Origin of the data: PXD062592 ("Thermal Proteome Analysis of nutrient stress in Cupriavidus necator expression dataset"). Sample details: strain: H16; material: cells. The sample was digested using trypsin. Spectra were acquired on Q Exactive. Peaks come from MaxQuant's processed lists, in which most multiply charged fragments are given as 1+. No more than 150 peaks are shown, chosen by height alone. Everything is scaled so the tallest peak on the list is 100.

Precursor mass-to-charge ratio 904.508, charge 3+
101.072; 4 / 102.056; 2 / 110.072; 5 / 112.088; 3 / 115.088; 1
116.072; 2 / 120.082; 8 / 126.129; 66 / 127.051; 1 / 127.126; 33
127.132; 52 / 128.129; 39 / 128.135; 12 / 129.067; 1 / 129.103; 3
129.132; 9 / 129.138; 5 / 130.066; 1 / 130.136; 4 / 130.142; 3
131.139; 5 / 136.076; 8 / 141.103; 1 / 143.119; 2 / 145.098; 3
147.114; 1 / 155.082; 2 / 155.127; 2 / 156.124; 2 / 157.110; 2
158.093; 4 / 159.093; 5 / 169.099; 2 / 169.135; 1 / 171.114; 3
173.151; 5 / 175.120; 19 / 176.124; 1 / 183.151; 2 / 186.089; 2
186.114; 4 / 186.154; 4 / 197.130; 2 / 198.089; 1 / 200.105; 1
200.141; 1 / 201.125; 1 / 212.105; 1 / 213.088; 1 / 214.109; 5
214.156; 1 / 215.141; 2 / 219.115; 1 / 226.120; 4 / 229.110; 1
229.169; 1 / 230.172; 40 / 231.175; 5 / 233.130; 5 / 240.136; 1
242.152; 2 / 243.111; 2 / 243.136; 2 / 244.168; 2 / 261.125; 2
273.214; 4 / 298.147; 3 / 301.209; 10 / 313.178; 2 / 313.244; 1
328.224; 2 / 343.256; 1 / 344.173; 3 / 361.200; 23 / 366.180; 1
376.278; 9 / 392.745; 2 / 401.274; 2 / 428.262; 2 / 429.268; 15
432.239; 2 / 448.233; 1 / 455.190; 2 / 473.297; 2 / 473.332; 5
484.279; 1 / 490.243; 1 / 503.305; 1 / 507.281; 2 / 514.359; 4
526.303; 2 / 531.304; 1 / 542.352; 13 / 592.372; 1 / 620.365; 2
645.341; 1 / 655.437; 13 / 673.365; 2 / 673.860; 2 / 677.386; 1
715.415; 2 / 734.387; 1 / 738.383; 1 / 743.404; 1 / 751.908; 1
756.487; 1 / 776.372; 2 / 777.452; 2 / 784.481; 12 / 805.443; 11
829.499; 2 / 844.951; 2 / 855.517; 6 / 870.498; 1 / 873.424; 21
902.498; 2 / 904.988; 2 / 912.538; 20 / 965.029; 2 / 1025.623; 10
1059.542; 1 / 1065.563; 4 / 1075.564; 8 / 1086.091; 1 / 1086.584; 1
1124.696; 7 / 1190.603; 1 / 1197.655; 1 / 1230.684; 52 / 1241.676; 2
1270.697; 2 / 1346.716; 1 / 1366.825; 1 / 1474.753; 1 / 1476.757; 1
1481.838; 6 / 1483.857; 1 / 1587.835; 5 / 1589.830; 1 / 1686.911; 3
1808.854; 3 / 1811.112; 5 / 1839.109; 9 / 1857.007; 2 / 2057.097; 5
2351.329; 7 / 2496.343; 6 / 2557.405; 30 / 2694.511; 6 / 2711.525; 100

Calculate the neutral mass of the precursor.
It is 2710.502 Da, since (m/z − 1.00728) × 3 gives that value.

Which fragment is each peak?
175.120 y1 +R, 361.200 y2 +W, 490.243 y3 +E, 776.372 y7, 873.424 y8 +P, 1230.684 y9 +K(tmt), 673.365 y10++ +D, 1474.753 y11 +E, 1587.835 y12 +L, 1686.911 y13 +V, 1857.007 y15 +GI, 2057.097 y17 +EA, 301.209 b1 +(tmt)-A, 429.268 b2 +Q, 542.352 b3 +L, 655.437 b4 +L, 784.481 b5 +E, 855.517 b6 +A, 912.538 b7 +G, 1025.623 b8 +I, 1124.696 b9 +V, 1366.825 b11 +LE, 1481.838 b12 +D, 1839.109 b13 +K(tmt), 2351.329 b19, 157.110 y1-H2O, 158.093 y1-NH3, 344.173 y2-NH3, 1197.655 y20-NH3++, 273.214 a1, 401.274 a2, 514.359 a3, 756.487 a5, 1811.112 a13, 2711.525 prec, 129.067 AG internal, 143.119 GI-CO internal, 155.082 PG internal, 171.114 GI internal, 186.089 GGA internal, 212.105 PGG internal, 214.156 QL-CO internal, 215.141 LE-CO internal, 242.152 QL internal, 243.136 LE internal, 473.297 DK(tmt) internal, 484.279 QLLE internal, 101.072 imm(Q), 102.056 imm(E), 112.088 imm(R-NH3), 159.093 imm(W), 230.172 cleaved tag, 126.129 reporter ion, 127.126 reporter ion, 127.132 reporter ion, 128.129 reporter ion, 128.135 reporter ion, 129.132 reporter ion, 129.138 reporter ion, 130.136 reporter ion, 130.142 reporter ion, 131.139 reporter ion, 176.124 y1 isotope, 231.175 cleaved tag isotope, 673.860 y10++ isotope

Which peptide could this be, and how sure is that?
(tmt)-AQLLEAGIVLEDK(tmt)PGGATEWR
Assignment confidence: 99%

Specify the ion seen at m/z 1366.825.
m/z 1366.825: b11, the first 11 residues (AQLLEAGIVLE), charge 1+.

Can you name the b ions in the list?
b1, b2, b3, b4, b5, b6, b7, b8, b9, b11, b12, b13 and b19.

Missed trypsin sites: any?
It has none.

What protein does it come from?
Cysteine--tRNA ligase (cysS, Q0KCA9), residues 440 to 460.